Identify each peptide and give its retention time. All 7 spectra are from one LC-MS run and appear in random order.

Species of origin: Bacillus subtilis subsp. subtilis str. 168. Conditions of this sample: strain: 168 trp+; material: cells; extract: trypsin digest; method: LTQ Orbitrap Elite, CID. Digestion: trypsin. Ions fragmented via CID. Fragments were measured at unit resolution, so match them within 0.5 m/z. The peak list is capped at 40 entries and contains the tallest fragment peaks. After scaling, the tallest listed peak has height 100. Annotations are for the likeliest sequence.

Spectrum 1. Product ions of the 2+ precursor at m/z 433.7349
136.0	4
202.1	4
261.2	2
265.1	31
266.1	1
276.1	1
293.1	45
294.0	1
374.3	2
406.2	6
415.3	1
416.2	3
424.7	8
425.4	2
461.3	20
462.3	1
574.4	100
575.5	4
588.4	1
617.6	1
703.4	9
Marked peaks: 261.2 [y3] | 265.1 [a2] | 293.1 [b2] | 374.3 [y4] | 406.2 [b3] | 424.7 [precursor-18(2+)] | 461.3 [y5] | 462.3 [y5 13C] | 574.4 [y6] | 575.5 [y6 13C] | 588.4 [b5-18] | 703.4 [y7]
Peptide: YEISIGGK, probability 99%
Elution time: 52.3 minutes

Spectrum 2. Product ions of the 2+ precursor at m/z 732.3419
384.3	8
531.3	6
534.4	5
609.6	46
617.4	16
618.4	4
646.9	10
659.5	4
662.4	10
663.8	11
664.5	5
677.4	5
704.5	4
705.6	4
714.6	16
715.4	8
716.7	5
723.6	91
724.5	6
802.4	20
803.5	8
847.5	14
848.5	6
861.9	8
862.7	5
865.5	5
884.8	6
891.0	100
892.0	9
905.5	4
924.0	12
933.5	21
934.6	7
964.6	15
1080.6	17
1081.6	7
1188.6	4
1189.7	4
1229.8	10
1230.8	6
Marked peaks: 384.3 [b3] | 531.3 [b4] | 609.6 [y10(2+)] | 617.4 [y5] | 618.4 [y5 13C] | 662.4 [b5] | 723.6 [precursor-18(2+)] | 802.4 [y7] | 803.5 [y7 13C] | 847.5 [b7] | 848.5 [b7 13C] | 933.5 [y8] | 934.6 [y8 13C] | 1080.6 [y9] | 1081.6 [y9 13C] | 1188.6 [b10]
Peptide: VFHFMGQPDETR, probability 99%
Elution time: 61.5 minutes

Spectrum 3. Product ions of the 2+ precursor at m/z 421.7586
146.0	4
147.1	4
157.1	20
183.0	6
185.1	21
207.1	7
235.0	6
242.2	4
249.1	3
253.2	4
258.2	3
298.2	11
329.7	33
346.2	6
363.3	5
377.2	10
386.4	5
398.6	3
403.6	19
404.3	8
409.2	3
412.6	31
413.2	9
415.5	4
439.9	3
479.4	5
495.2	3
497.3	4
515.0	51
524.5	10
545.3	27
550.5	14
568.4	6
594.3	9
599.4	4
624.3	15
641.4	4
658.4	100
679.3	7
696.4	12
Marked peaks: 147.1 [y1] | 157.1 [a2] | 185.1 [b2] | 258.2 [y2-17] | 298.2 [b3] | 329.7 [y6(2+)] | 346.2 [y3] | 386.4 [y7(2+)] | 409.2 [b4-17] | 412.6 [precursor-18(2+)] | 479.4 [b5-18] | 497.3 [b5] | 545.3 [y5] | 568.4 [b6] | 641.4 [y6-17] | 658.4 [y6] | 696.4 [b7]
Peptide: AILQAAQK, probability 99%
Elution time: 22.8 minutes

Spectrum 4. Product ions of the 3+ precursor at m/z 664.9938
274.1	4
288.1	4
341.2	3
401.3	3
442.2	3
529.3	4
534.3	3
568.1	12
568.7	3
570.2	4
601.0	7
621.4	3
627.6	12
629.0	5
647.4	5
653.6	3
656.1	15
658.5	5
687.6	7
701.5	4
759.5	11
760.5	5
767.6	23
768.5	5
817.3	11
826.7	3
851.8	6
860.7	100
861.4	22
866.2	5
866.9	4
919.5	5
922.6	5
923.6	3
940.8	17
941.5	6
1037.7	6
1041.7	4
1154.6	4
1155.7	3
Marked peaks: 274.1 [b2] | 341.2 [y3] | 442.2 [b4-18] | 568.1 [y15-18(3+)] | 627.6 [y16(3+)] | 701.5 [y6] | 767.6 [y13(2+)] | 817.3 [y14(2+)] | 860.7 [y15(2+)] | 940.8 [y16(2+)]
Peptide: IC(+57.02)SVC(+57.02)GTTYHLVFNPPK, probability 99%
Elution time: 78.3 minutes

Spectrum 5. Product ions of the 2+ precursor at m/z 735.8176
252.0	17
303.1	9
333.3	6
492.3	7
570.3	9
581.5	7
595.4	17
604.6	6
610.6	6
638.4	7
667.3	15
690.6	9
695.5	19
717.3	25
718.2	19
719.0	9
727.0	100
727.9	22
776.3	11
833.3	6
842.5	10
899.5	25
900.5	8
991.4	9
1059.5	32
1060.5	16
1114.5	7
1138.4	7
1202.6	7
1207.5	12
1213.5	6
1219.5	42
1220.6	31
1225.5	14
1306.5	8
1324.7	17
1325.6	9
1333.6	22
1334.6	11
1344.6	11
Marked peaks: 252.0 [b2] | 333.3 [y3] | 581.5 [y5] | 610.6 [y11(2+)] | 638.4 [y6] | 667.3 [y12(2+)] | 695.5 [y7] | 727.0 [precursor-18(2+)] | 776.3 [b6] | 833.3 [b7] | 842.5 [y8] | 899.5 [y9] | 900.5 [y9 13C] | 991.4 [b9] | 1059.5 [y10] | 1060.5 [y10 13C] | 1138.4 [b10] | 1202.6 [y11-17] | 1207.5 [b11-18] | 1219.5 [y11] | 1220.6 [y11 13C] | 1225.5 [b11] | 1306.5 [b12-18] | 1324.7 [b12] | 1325.6 [b12 13C] | 1333.6 [y12] | 1334.6 [y12 13C]
Peptide: HNC(+57.02)C(+57.02)GFGGTFSVK, probability 99%
Elution time: 44.6 minutes

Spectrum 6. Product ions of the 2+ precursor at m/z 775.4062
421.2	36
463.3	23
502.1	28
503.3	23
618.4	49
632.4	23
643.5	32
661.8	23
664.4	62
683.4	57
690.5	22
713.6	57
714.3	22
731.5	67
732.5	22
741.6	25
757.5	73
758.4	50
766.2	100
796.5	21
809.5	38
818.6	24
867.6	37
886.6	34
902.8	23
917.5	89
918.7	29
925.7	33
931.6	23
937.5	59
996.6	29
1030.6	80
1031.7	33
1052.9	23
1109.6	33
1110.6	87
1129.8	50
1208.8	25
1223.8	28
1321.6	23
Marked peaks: 421.2 [y3] | 463.3 [y7(2+)] | 683.4 [y5] | 766.2 [precursor-18(2+)] | 796.5 [y6] | 867.6 [b9] | 925.7 [y7] | 996.6 [y8] | 1030.6 [b10] | 1031.7 [b10 13C] | 1110.6 [y9] | 1129.8 [b11] | 1223.8 [y10]
Peptide: GGIVINAEIYVNC(+57.02)K, probability 99%
Elution time: 119.6 minutes

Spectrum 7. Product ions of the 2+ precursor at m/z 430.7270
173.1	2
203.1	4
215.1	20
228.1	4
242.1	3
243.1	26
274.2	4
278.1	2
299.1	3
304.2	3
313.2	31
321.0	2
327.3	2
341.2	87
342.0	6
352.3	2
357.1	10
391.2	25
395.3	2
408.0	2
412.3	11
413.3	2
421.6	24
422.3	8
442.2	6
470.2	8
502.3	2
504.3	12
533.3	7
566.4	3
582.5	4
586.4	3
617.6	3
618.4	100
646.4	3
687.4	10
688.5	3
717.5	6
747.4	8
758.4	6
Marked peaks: 215.1 [a2] | 243.1 [b2] | 304.2 [y2] | 357.1 [b3] | 391.2 [y3] | 421.6 [precursor-18(2+)] | 470.2 [b4] | 504.3 [y4] | 618.4 [y5] | 747.4 [y6]
Peptide: LENLSER, probability 99%
Elution time: 22.5 minutes